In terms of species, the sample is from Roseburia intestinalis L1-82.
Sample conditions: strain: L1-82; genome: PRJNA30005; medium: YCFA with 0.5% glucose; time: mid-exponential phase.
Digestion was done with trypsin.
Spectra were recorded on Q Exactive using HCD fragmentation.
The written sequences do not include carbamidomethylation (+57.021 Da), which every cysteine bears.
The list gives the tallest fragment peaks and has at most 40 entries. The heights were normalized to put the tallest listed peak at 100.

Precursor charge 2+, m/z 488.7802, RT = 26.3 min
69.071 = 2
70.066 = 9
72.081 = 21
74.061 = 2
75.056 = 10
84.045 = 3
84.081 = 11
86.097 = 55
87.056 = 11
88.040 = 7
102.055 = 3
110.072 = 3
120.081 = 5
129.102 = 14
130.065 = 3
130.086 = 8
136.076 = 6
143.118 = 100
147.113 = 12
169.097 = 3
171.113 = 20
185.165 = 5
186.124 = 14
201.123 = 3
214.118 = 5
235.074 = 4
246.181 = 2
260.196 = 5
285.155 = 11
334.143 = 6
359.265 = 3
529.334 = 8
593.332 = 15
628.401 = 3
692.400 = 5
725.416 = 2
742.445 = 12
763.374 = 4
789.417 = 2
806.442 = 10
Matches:
1. GINVSM(+15.99)VLK (confidence 0.99)
Calculated monoisotopic mass: 975.5423 Da | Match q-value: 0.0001 | Measured neutral mass: 975.546 Da | Order taken from the database: G1-I2, S5-M6
Annotation: y1 at 147.11 | y2 at 260.20 | y3 at 359.27 | y5 at 593.33 | y6 at 692.40 | y7 at 806.44 | b2 at 171.11 | b3 at 285.16 | y1-H2O at 129.10 | y1-NH3 at 130.09 | y5-CH4SO at 529.33 | y6-CH4SO at 628.40 | y7-CH4SO at 742.45 | y7-NH3 at 789.42 | a2 at 143.12 | int. NV-CO at 186.12 | int. NV at 214.12 | int. SM(+15.99) at 235.07 | int. VSM(+15.99) at 334.14 | Imm-V at 72.08 | Imm-K-NH3 at 84.08 | Imm-L/I at 86.10 | Imm-N at 87.06